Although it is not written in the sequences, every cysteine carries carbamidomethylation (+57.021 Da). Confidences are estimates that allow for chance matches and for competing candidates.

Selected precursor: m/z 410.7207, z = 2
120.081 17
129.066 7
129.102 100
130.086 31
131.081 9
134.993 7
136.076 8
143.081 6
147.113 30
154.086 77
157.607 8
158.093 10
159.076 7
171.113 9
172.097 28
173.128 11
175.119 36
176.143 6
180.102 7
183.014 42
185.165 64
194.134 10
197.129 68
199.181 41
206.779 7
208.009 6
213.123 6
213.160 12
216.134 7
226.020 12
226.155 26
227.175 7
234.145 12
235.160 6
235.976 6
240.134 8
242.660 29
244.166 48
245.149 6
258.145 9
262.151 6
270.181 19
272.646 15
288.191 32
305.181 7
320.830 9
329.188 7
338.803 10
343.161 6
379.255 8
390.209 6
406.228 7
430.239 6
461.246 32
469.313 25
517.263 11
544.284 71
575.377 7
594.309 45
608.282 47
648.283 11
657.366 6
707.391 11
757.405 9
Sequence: VIM[Oxidation]ATNR
Probability correct: 50%
Could also be: VLM[Oxidation]ATNR, 50%
I/L variants: identical fragment masses.
Assigned peaks, taking the likeliest candidate: y1-NH3 at 158.093, y1 at 175.119, a2 at 185.165, b2 at 213.160, y3 at 390.209, y4 at 461.246, y5-CH4SO at 544.284, y5 at 608.282, y6-CH4SO at 657.366

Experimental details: The sample comes from Homo sapiens. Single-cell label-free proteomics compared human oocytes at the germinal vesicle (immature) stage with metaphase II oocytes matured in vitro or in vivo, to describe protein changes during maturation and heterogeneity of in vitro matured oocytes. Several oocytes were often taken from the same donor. Sample details: material: oocyte (single cell); time: metaphase II; treatment: in vitro maturation. Proteins were subjected to digestion with trypsin. The fragmentation method was HCD, and the measurements were made on Q Exactive HF.